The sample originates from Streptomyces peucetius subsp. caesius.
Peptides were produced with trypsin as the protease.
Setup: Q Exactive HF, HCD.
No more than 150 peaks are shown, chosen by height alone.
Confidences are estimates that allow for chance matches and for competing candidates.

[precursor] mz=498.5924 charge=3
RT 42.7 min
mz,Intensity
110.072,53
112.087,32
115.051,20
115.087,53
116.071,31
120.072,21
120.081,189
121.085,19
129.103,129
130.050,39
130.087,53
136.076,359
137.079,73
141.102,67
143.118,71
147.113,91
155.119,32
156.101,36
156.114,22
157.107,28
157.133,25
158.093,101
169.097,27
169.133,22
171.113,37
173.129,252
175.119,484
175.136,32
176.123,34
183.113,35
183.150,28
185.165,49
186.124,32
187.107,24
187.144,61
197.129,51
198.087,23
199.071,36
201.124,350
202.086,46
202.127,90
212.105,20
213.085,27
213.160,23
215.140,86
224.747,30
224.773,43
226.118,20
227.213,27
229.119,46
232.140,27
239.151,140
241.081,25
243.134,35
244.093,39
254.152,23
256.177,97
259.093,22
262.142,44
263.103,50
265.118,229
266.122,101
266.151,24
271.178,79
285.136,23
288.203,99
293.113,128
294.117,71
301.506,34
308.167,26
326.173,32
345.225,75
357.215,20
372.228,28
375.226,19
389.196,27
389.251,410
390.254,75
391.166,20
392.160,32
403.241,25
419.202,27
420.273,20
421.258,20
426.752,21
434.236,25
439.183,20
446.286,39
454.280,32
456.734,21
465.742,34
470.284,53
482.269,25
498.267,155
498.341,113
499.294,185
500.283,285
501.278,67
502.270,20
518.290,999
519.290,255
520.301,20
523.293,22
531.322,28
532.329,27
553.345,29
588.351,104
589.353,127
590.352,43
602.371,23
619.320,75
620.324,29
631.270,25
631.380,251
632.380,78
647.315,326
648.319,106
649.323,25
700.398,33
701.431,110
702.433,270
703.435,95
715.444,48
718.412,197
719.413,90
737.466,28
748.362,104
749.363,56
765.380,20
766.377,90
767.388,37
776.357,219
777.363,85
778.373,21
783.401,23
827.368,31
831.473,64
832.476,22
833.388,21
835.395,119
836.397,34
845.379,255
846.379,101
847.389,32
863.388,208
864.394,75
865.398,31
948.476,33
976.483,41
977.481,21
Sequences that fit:
- VRFDEESLETLR [very high]
Elemental formula: C64H104N18O23
Calculated mass: 1492.7522 Da
Precursor mass error: +2.1 ppm
Explained intensity: 59%
Backbone bonds with an ion: 9 of 11
Measured neutral mass: 1492.755 Da
Order taken from the database: V1-R2, D4-E5
Peak assignments:
518.29 → y_4
175.12 → y_1
389.25 → y_3
201.12 → internal SL
647.32 → b_5
500.28 → y_4-H2O
519.29 → y_4 13C
845.38 → b_7-H2O
173.13 → internal SL-CO
631.38 → y_5
776.36 → b_6
863.39 → b_7
718.41 → y_6
120.08 → b_2-NH3++
239.15 → b_2-NH3
835.40 → a_7
648.32 → b_5 13C
748.36 → a_6
846.38 → b_7-H2O 13C
158.09 → y_1-NH3
288.20 → y_2
256.18 → b_2
202.13 → internal SL 13C
719.41 → y_6 13C
215.14 → internal TL
777.36 → b_6 13C
271.18 → y_2-NH3
632.38 → y_5 13C
619.32 → a_5
864.39 → b_7 13C
390.25 → y_3 13C
187.14 → internal TL-CO
749.36 → a_6 13C
197.13 → internal TL-H2O
263.10 → internal FD
976.48 → b_8
243.13 → internal LE
183.11 → internal SL-H2O
836.40 → a_7 13C
176.12 → y_1 13C
948.48 → a_8
700.40 → y_6-H2O
847.39 → b_7-H2O 13C2
112.09 → imm. R-NH3
186.12 → y_3-H2O++
865.40 → b_7 13C2
620.32 → a_5 13C
372.23 → y_3-NH3
157.11 → y_1-H2O
419.20 → internal RFD
241.08 → internal EE-H2O
403.24 → b_3
649.32 → b_5 13C2
259.09 → internal EE
977.48 → b_8 13C
778.37 → b_6 13C2